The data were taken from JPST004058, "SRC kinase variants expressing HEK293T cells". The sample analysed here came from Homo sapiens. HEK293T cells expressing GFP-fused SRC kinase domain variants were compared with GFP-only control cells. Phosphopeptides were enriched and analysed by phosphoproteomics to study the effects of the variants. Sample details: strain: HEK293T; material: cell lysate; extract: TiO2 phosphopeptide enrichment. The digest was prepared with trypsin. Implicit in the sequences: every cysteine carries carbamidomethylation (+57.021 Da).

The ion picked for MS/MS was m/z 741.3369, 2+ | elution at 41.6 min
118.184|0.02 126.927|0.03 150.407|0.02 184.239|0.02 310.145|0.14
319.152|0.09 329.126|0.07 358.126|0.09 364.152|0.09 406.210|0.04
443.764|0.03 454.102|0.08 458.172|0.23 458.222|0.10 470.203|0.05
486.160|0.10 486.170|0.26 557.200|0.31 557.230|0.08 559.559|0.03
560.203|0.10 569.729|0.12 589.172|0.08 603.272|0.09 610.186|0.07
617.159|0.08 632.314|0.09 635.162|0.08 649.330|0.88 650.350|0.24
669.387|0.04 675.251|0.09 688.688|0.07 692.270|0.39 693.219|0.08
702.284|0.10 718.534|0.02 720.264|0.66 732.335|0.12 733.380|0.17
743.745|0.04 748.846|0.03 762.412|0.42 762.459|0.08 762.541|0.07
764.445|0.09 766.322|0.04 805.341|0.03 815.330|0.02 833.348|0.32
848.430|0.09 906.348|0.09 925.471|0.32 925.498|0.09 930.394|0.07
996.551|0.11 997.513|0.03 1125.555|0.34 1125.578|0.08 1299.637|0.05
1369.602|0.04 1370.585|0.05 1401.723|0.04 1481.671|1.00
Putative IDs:
  LY[+79.9663]EAYLPETFR	almost certain, 99%
PTMs: phosphorylation on Y2 | Molecular formula: C67H97N14O22P | Monoisotopic mass: 1480.6639 Da | Precursor mass error: -3.2 ppm | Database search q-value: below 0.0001
Fragment ions:
649.330,y5
762.412,y6
925.471,y7
1125.555,y9
486.160,b3
557.200,b4
720.264,b5
833.348,b6
930.394,b7
406.210,y3-17
815.330,b6-18
329.126,a2
458.172,a3
692.270,a5
732.335,precursor-18(2+)
1481.671,precursor
364.152,internal-EAY